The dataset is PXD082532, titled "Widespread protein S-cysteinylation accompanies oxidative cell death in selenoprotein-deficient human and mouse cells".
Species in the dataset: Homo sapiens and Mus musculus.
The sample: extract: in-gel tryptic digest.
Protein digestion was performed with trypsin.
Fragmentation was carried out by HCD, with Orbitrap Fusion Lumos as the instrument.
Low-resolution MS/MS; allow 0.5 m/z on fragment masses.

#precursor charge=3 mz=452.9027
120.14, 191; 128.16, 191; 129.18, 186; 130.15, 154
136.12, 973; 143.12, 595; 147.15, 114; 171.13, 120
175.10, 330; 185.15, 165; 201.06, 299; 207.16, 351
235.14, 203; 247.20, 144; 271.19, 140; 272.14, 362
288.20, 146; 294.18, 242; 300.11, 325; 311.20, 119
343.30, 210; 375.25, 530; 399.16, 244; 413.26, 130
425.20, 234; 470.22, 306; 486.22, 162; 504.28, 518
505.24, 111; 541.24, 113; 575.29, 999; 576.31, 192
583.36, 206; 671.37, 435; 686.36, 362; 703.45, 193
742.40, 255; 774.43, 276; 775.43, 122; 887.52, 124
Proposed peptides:
1) GLC(nem)AIAQAESLR (prob. 0.99)
Calculated monoisotopic mass: 1355.6867 Da
Matched intensity: 50%
Bonds covered: 10 of 11
Precursor neutral mass: 1355.686 Da
Peaks accounted for: 175.10 (y1); 288.20 (y2); 375.25 (y3); 504.28 (y4); 575.29 (y5); 703.45 (y6); 774.43 (y7); 887.52 (y8); 171.13 (b2); 399.16 (b3); 470.22 (b4); 583.36 (b5); 271.19 (y2-NH3); 486.22 (y4-H2O); 343.30 (y6-H2O(2+)); 143.12 (a2); 505.24 (y4 M+1); 576.31 (y5 M+1); 775.43 (y7 M+1)